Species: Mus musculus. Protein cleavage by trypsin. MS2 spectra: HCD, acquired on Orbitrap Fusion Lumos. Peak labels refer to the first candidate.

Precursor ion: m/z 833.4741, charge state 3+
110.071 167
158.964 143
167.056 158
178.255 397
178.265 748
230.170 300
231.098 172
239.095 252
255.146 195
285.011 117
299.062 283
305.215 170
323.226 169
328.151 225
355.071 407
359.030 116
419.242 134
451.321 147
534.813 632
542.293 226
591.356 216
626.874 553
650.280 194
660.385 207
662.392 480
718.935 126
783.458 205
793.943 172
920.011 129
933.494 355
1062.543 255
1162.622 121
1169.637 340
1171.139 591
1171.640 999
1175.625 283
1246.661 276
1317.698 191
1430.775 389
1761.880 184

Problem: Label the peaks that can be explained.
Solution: 534.81 = b4^2; 626.87 = b6^2; 662.39 = b7^2; 1430.78 = y12; 933.49 = y7; 1175.63 = y9; 1246.66 = y10; 1062.54 = y8; 591.36 = b5^2; 660.39 = y5; 783.46 = b9^2; 255.15 = y2-17; 1317.70 = y11; 1761.88 = y15; 305.22 = tag ion; 419.24 = y3; 920.01 = b11^2; 718.94 = b8^2

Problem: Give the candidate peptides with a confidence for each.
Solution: (+304.21)-K(+304.21)SEDLAALEC(+57.02)LLQFPR (99%)

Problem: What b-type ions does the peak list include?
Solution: b4, b5, b6, b7, b8, b9 and b11.